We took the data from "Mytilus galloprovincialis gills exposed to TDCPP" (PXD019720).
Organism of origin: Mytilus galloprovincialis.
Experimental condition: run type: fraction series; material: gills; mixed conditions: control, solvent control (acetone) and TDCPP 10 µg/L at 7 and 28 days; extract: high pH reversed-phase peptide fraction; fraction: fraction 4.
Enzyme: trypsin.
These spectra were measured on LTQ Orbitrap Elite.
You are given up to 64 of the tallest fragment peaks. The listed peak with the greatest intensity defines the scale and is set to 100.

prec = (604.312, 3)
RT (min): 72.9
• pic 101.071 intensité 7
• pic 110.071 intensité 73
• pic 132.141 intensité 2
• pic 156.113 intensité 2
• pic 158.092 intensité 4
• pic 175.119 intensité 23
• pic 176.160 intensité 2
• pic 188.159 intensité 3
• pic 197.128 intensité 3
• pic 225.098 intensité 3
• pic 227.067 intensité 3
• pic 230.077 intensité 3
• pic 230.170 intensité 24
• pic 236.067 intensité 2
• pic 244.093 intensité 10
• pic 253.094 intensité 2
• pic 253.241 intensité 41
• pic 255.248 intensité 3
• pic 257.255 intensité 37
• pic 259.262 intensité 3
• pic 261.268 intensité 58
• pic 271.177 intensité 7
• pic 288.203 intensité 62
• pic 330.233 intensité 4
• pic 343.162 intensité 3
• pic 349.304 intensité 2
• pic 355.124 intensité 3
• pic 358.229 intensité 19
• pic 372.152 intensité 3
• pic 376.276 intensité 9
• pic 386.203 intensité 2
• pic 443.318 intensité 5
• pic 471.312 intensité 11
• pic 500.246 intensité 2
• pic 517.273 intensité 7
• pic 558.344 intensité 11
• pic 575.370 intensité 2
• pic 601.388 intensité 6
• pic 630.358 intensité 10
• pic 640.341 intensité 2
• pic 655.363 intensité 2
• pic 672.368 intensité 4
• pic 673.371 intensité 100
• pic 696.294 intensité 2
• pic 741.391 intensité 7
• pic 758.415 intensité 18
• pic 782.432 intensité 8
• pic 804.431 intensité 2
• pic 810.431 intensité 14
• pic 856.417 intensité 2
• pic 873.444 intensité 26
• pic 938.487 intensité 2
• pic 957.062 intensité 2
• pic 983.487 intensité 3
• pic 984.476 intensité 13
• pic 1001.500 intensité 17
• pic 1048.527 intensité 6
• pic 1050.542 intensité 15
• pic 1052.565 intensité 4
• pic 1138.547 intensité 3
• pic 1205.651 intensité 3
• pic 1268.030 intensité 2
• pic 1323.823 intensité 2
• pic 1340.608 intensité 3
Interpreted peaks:
175.119: y1+
288.203: y2+
517.273: y4+
630.358: y5+
758.415: y6+
873.444: y7+
1001.500: y8+
1340.608: y11+
358.229: b1+
471.312: b2+
558.344: b3+
673.371: b4+
810.431: b5+
938.487: b6+
158.092: y1-NH3+
271.177: y2-NH3+
386.203: y3-NH3+
500.246: y4-NH3+
741.391: y6-NH3+
856.417: y7-NH3+
983.487: y8-H2O+
984.476: y8-NH3+
655.363: b4-H2O+
330.233: a1+
443.318: a2+
782.432: a5+
225.098: internal DH-CO
230.077: internal ND
244.093: internal QD
253.094: internal DH
343.162: internal IND
372.152: internal QDQ
101.071: Q immonium
110.071: H immonium
230.170: intact tag
Leading candidate: (tmt)-QISDHQDQINDLR, 99%
Molecular formula: C72[13C]4H124N23[15N]O27 | Theoretical neutral mass: 1809.9172 Da | Explained intensity: 69% | Bond coverage: 11 of 12 | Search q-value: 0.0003 | Protein match: Golgin subfamily B member 1 (MGAL_10B045670, A0A8B6HSS0) | Species: Mytilus galloprovincialis | Precursor neutral mass: 1809.914 Da | Order taken from the database: N10-D11